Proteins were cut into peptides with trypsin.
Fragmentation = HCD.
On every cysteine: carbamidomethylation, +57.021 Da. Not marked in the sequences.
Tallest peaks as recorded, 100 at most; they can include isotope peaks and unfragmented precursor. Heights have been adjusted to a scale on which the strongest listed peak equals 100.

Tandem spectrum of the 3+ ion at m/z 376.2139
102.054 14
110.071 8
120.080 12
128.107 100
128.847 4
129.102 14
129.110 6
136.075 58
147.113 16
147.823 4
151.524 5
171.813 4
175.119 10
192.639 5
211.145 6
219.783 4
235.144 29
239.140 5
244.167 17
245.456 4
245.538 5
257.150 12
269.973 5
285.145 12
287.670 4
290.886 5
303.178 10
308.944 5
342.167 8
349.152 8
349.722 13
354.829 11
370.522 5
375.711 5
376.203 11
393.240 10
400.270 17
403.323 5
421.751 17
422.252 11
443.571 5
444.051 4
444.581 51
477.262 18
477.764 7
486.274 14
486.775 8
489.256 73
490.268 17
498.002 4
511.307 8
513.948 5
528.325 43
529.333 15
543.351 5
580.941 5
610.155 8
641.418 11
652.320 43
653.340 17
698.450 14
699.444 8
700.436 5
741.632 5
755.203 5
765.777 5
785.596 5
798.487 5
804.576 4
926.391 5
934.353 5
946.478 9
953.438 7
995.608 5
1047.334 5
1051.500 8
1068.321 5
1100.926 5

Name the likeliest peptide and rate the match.
[+42.0106]-LEGSGLQRPK
Confidence in the match: 99%

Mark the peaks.
| m/z | ion |
|---|---|
| 102.054 | imm(E) |
| 128.107 | a1 |
| 129.102 | y1-H2O |
| 129.110 | a1 iso1 |
| 147.113 | y1 |
| 244.167 | y2 |
| 257.150 | a2 |
| 285.145 | b2 |
| 342.167 | b3 |
| 349.722 | y6²⁺ |
| 393.240 | y7²⁺ |
| 400.270 | y3 |
| 421.751 | y8²⁺ |
| 422.252 | y8²⁺ iso1 |
| 477.262 | y9-H2O²⁺ |
| 477.764 | y9-H2O²⁺ iso1 |
| 486.274 | y9²⁺ |
| 486.775 | y9²⁺ iso1 |
| 511.307 | y4-NH3 |
| 528.325 | y4 |
| 529.333 | y4 iso1 |
| 641.418 | y5 |
| 698.450 | y6 |

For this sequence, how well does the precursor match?
Using the theoretical m/z of 376.2120, one obtains an error of +5.0 ppm.

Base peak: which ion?
The ion a1 accounts for m/z 128.107: the first residue (L), charge 1+, minus CO.

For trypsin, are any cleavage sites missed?
No site was missed.